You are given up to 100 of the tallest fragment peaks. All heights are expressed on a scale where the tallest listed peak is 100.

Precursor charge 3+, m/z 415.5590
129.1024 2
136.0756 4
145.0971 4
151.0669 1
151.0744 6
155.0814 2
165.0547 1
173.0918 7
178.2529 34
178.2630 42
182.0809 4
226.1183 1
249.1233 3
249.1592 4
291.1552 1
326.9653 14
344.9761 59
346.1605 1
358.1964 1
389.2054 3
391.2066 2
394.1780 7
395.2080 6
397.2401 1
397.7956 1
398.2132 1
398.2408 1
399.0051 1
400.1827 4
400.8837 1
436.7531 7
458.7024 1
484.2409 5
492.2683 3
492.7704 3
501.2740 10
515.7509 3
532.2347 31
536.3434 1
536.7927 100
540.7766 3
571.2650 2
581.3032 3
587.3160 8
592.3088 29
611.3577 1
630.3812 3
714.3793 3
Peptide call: ATAEAQHIIYK
ID confidence: 0.99
Modified residues: none
Molecular formula: C56H89N15O17
Calculated monoisotopic mass: 1243.6561 Da
Error: -0.7 ppm
Cleavages seen: 5 of 10
From protein: Ethanolamine-phosphate phospho-lyase (ETNPPL, Q8TBG4)
Protein positions: 381-391
Organism: Homo sapiens
Observed mass: 1243.655 Da
Identified fragments: 129.1024 [y1-H2O] | 136.0756 [immonium Y] | 145.0971 [a2] | 155.0814 [b2-H2O] | 173.0918 [b2] | 226.1183 [b3-H2O] | 346.1605 [b7-H2O 2+] | 358.1964 [y9 3+] | 400.1827 [int. AEAQ] | 436.7531 [y7 2+] | 492.2683 [y8-H2O 2+] | 492.7704 [y8-H2O 2+ 13C] | 501.2740 [y8 2+] | 536.3434 [y4] | 536.7927 [y9 2+] | 540.7766 [b10-H2O 2+] | 587.3160 [y10 2+]

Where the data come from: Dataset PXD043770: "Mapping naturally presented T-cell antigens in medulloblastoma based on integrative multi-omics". Organism: Homo sapiens. Conditions of this sample: material: brain tumor tissue; clinical group: medulloblastoma; extract: HLA class I immunoprecipitation (W6/32). Protease: none. Setup: Orbitrap Fusion Lumos, CID.